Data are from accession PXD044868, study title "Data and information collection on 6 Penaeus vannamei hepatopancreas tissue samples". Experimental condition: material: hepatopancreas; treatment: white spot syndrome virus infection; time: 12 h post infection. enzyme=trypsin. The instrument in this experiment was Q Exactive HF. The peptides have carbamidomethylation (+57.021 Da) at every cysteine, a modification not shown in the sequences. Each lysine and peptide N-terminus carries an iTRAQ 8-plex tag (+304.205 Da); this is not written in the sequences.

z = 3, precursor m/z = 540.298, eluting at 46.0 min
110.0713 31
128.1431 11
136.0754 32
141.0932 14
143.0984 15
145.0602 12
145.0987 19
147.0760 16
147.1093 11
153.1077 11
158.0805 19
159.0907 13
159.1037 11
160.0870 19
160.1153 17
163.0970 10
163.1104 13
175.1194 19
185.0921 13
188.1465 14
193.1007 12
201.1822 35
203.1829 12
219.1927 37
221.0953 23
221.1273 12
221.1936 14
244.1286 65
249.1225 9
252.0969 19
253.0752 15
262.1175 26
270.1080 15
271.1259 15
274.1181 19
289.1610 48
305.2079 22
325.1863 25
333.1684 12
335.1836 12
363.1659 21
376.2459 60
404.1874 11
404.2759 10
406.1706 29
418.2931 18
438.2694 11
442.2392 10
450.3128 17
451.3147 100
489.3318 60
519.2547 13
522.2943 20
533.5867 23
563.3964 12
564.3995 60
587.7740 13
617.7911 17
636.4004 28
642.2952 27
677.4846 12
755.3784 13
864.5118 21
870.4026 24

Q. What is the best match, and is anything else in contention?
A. AIFLDLTHDNR - 99%

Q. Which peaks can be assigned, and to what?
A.
  175.1194 y(1)
  289.1610 y(2)
  404.1874 y(3)
  271.1259 y(4)++
  642.2952 y(5)
  755.3784 y(6)
  870.4026 y(7)
  376.2459 b(1)
  489.3318 b(2)
  636.4004 b(3)
  864.5118 b(5)
  110.0713 imm(H)

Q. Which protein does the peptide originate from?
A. Glycogen debranching enzyme (C7M84_008329, A0A3R7MD67), residues 261 to 271; number of other genes with the same peptide: 1.